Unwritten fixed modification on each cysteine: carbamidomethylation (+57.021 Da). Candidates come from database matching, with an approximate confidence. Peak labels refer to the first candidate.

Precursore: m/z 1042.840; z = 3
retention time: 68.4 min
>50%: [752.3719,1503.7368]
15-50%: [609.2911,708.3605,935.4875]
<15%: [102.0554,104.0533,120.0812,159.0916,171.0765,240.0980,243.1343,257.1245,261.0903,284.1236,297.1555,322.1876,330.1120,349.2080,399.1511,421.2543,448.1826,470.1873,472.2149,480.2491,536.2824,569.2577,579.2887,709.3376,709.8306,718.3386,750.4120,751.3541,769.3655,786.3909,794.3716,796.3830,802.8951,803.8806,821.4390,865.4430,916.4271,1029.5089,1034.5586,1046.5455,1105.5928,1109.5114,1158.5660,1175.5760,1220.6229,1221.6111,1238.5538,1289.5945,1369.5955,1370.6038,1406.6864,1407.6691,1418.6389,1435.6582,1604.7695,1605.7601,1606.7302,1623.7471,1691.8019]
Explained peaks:
y14++ 752.3719
y14 1503.7368
y8 935.4875
y5 609.2911
y6 708.3605
internal PGED 399.1511
y11 1220.6229
y9 1034.5586
internal EM 261.0903
y15++ 802.8951
y10 1105.5928
internal PGE 284.1236
y13 1406.6864
imm M 104.0533
b11++ 718.3386
imm F 120.0812
b13 1623.7471
b9-NH3 1158.5660
imm W 159.0916
y3 349.2080
y4 480.2491
b13-NH3 1606.7302
internal PGEDAV 569.2577
internal LE 243.1343
b6 786.3909
y7 821.4390
b8 1046.5455
a11 1407.6691
internal PGEDA 470.1873
b11-NH3++ 709.8306
y16 1691.8019
imm E 102.0554
b7-NH3 916.4271
b9 1175.5760
b11-NH3 1418.6389
b8-NH3 1029.5089
b4 472.2149
b11 1435.6582
b6-NH3 769.3655
b10-NH3 1289.5945
b11-H2O++ 709.3376
b9-H2O++ 579.2887
Hits:
1. DAQ[+0.9840]RKWFLEMESTPGEDAVNIVEMTTK 75%
2. DAQR[+0.9840]KWFLEMESTPGEDAVNIVEMTTK 15%
Positional isomers that this scan does not fully resolve.
Taxon: Homo sapiens | Measured neutral mass: 3125.498 Da

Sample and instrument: Material from Homo sapiens was analysed. Sample conditions: strain: U2OS; material: cells; method: Q Exactive HF; fraction: F4. Fragmentation mode: HCD.